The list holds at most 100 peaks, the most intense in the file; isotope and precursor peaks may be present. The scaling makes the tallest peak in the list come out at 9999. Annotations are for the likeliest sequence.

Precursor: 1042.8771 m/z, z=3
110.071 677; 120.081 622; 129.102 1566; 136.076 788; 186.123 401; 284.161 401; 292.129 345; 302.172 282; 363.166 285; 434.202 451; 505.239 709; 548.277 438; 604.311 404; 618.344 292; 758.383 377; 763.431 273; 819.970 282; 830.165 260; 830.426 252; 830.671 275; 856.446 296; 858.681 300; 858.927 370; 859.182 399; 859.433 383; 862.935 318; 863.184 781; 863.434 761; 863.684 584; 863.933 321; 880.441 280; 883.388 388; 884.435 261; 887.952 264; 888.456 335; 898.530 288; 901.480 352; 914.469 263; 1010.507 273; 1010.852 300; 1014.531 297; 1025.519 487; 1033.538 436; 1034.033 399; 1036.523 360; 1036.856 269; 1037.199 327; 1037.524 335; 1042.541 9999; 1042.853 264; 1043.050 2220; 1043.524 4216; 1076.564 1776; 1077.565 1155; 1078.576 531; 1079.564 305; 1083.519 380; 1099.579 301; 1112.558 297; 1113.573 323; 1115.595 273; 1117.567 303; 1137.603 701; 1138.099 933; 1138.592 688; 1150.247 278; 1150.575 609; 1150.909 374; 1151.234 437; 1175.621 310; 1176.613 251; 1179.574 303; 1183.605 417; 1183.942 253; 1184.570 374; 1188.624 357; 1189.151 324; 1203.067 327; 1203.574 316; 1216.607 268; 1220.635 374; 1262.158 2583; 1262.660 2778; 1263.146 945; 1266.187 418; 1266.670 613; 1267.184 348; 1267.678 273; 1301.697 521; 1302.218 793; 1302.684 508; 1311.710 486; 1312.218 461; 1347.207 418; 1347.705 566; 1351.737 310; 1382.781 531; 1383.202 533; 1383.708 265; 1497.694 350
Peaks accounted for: 548.277: y5+, 883.388: y8+, 1083.519: y10+, 1497.694: y14+, 862.935: y16++, 1262.158: y23++, 1311.710: y24++, 1347.207: y25++, 292.129: b3+, 363.166: b4+, 434.202: b5+, 505.239: b6+, 604.311: b7+, 1179.574: y11-NH3+, 1302.684: y24-H2O++, 120.081: Imm-F, 136.076: Imm-Y, 1262.660: y23++ isotope, 1312.218: y24++ isotope, 1347.705: y25++ isotope
Plausible peptides:
- GAYAAAVPIFIEKAVKGEDITVYGDGSQTR: 90%
Formula: C140H220N36O45
Monoisotopic mass: 3125.6033 Da
Mass error: +2.0 ppm
Explained intensity: 21%
Bond coverage: 10 of 29
Species: Akkermansia muciniphila
Neutral mass: 3125.609 Da

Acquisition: The sample is from Akkermansia muciniphila ATCC BAA-835. Recorded for this sample: strain: MucT (ATCC BAA-835); material: cells; medium: basal medium; treatment: vehicle control; time: 21 h. Protease used: trypsin. Note that the data were acquired on Orbitrap Exploris 480 with HCD fragmentation.